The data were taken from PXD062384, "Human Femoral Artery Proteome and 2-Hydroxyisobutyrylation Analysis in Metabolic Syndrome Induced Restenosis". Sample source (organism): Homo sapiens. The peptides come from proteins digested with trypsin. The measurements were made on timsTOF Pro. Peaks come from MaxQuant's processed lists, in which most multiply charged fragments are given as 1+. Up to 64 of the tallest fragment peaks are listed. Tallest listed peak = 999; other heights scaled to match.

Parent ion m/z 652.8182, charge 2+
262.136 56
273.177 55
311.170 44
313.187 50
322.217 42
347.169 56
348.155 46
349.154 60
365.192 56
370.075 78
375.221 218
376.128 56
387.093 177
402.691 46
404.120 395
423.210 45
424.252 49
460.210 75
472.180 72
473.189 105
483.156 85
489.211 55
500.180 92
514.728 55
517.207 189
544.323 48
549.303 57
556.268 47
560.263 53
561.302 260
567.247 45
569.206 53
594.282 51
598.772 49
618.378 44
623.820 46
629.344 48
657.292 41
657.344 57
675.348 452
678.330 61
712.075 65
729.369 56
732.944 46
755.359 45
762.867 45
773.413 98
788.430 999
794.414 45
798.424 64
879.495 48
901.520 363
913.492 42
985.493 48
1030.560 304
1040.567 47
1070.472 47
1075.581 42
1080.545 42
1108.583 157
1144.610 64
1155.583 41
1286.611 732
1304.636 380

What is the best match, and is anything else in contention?
C(cam)NEIINWLDK (firm, 99%)

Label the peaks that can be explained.
y2 +DK at 262.136; y3 +L at 375.221; y4 +W at 561.302; y5 +N at 675.348; y6 +I at 788.430; y7 +I at 901.520; y8 +E at 1030.560; y9 +N at 1144.610; b3 +C(cam)NE at 404.120; b4 +I at 517.207; y5-H2O at 657.344; b3-NH3 at 387.093; b4-NH3 at 500.180; a3 at 376.128; a4 at 489.211; parent at 1304.636

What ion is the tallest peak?
The peak at m/z 788.430 is the ion y6, which here means the last 6 residues (INWLDK), charge 1+.

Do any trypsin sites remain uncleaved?
Count: 0.

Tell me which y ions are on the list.
y2, y3, y4, y5, y6, y7, y8 and y9.

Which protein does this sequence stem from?
Heat shock cognate 71 kDa protein (HSPA8, P11142), residues 574 to 583.